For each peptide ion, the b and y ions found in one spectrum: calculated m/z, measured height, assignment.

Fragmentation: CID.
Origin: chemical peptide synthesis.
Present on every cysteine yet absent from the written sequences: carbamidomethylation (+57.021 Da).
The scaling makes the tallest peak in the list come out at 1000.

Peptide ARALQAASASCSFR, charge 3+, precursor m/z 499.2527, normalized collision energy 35
175.119 = 82 <y1>
205.113 = 5 <y3++>
228.146 = 9 <b2>
270.666 = 43 <b5++>
285.129 = 53 <y4++>
299.183 = 31 <b3>
306.185 = 133 <b6++>
322.187 = 113 <y2>
328.645 = 192 <y5++>
341.703 = 951 <b7++>
364.163 = 173 <y6++>
385.219 = 487 <b8++>
407.679 = 376 <y7++>
409.219 = 251 <y3>
420.738 = 320 <b9++>
443.198 = 84 <y8++>
464.254 = 754 <b10++>
478.716 = 168 <y9++>
540.325 = 89 <b5>
544.269 = 301 <b11++>
569.250 = 499 <y4>
587.785 = 177 <b12++>
599.288 = 9 <y11++>
611.362 = 138 <b6>
634.806 = 27 <y12++>
656.282 = 1000 <y5>
661.320 = 87 <b13++>
682.399 = 283 <b7>
727.319 = 229 <y6>
769.432 = 109 <b8>
814.351 = 514 <y7>
840.469 = 66 <b9>
885.388 = 23 <y8>
927.501 = 25 <b10>
956.425 = 14 <y9>

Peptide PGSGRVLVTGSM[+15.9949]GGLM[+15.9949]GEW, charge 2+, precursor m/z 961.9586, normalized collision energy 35
299.135 = 12 <b4>
334.140 = 35 <y2>
391.161 = 18 <y3>
434.256 = 10 <b9++>
455.236 = 111 <b5>
506.283 = 4 <b11++>
538.197 = 63 <y4>
554.305 = 96 <b6>
608.311 = 13 <b13++>
636.822 = 21 <b14++>
651.281 = 70 <y5>
667.389 = 363 <b7>
693.364 = 56 <b15++>
708.302 = 85 <y6>
765.324 = 118 <y7>
766.457 = 1000 <b8>
795.392 = 125 <b17++>
841.405 = 59 <y16++>
859.914 = 831 <b18++>
867.505 = 263 <b9>
884.921 = 31 <y17++>
912.359 = 147 <y8>
913.432 = 77 <y18++>
924.526 = 139 <b10>
999.391 = 34 <y9>
1011.558 = 71 <b11>
1056.412 = 154 <y10>
1157.460 = 412 <y11>
1158.594 = 339 <b12>
1215.615 = 74 <b13>
1256.529 = 126 <y12>
1272.636 = 50 <b14>
1369.613 = 37 <y13>
1385.721 = 126 <b15>
1468.681 = 26 <y14>
1532.756 = 11 <b16>
1589.777 = 9 <b17>
1624.782 = 3 <y15>
1681.804 = 5 <y16>
1768.836 = 1 <y17>

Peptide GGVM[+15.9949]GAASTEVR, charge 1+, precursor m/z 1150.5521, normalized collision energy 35
403.230 = 285 <y3>
504.278 = 400 <y4>
591.310 = 104 <y5>
662.347 = 134 <y6>
733.384 = 236 <y7>
790.405 = 1000 <y8>
877.372 = 235 <b10>
937.441 = 119 <y9>
976.440 = 264 <b11>
1036.509 = 185 <y10>

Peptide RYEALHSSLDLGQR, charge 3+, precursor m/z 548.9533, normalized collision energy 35
175.119 = 22 <y1>
225.111 = 17 <b3++>
237.145 = 1 <y4++>
260.629 = 1 <b4++>
303.178 = 15 <y2>
317.171 = 1 <b5++>
320.172 = 6 <b2>
351.201 = 5 <y6++>
360.199 = 127 <y3>
385.701 = 595 <b6++>
394.717 = 33 <y7++>
429.217 = 342 <b7++>
438.233 = 11 <y8++>
449.214 = 84 <b3>
473.283 = 799 <y4>
506.762 = 221 <y9++>
520.251 = 228 <b4>
529.275 = 56 <b9++>
563.304 = 4 <y10++>
586.788 = 1000 <b10++>
588.310 = 349 <y5>
598.823 = 39 <y11++>
633.336 = 792 <b5>
643.330 = 51 <b11++>
663.344 = 27 <y12++>
671.841 = 57 <b12++>
701.394 = 204 <y6>
735.870 = 100 <b13++>
744.876 = 33 <y13++>
770.394 = 109 <b6>
788.426 = 342 <y7>
857.426 = 47 <b7>
875.458 = 567 <y8>
944.458 = 2 <b8>
1012.517 = 16 <y9>
1172.569 = 4 <b10>

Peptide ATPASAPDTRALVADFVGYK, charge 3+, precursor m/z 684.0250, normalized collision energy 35
270.145 = 6 <b3>
310.176 = 25 <y2>
341.182 = 40 <b4>
367.198 = 30 <y3>
400.203 = 19 <y7++>
428.214 = 35 <b5>
449.737 = 18 <y8++>
466.266 = 15 <y4>
499.251 = 75 <b6>
506.279 = 24 <y9++>
520.262 = 12 <b11++>
576.804 = 126 <b12++>
596.304 = 29 <b7>
613.334 = 100 <y5>
619.848 = 26 <y11++>
626.338 = 100 <b13++>
661.857 = 204 <b14++>
670.372 = 432 <y12++>
711.331 = 16 <b8>
719.370 = 42 <b15++>
727.886 = 18 <y13++>
728.361 = 84 <y6>
776.412 = 391 <y14++>
792.904 = 22 <b16++>
799.398 = 57 <y7>
811.930 = 277 <y15++>
842.439 = 64 <b17++>
855.446 = 251 <y16++>
870.949 = 34 <b18++>
890.965 = 116 <y17++>
898.467 = 97 <y8>
939.491 = 1000 <y18++>
968.480 = 41 <b10>
1011.551 = 17 <y9>
1152.601 = 6 <b12>
1238.689 = 16 <y11>
1251.669 = 6 <b13>

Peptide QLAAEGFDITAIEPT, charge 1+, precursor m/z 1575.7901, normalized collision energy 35
459.245 = 12 <y4>
513.267 = 11 <b5>
530.282 = 3 <y5>
570.288 = 11 <b6>
631.330 = 4 <y6>
717.357 = 41 <b7>
744.414 = 5 <y7>
832.384 = 55 <b8>
859.441 = 3 <y8>
945.468 = 145 <b9>
1006.509 = 6 <y9>
1046.515 = 101 <b10>
1063.531 = 11 <y10>
1117.552 = 243 <b11>
1192.573 = 18 <y11>
1230.636 = 582 <b12>
1263.610 = 8 <y12>
1334.647 = 11 <y13>
1359.679 = 1000 <b13>
1447.731 = 5 <y14>
1456.732 = 38 <b14>

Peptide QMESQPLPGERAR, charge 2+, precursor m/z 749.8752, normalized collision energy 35
246.156 = 56 <y2>
260.106 = 18 <b2>
343.191 = 35 <y6++>
389.149 = 144 <b3>
402.257 = 150 <y3>
448.259 = 124 <y8++>
476.181 = 20 <b4>
512.288 = 84 <y9++>
531.300 = 29 <y4>
555.804 = 570 <y10++>
588.321 = 79 <y5>
604.240 = 101 <b5>
620.326 = 142 <y11++>
627.301 = 29 <b11++>
662.819 = 94 <b12++>
685.374 = 1000 <y6>
701.292 = 82 <b6>
798.458 = 45 <y7>
814.376 = 45 <b7>
895.511 = 182 <y8>
911.429 = 11 <b8>
968.451 = 2 <b9>
1023.569 = 20 <y9>
1097.493 = 24 <b10>
1110.601 = 41 <y10>
1239.644 = 24 <y11>
1253.594 = 17 <b11>
1324.631 = 74 <b12>
1370.685 = 2 <y12>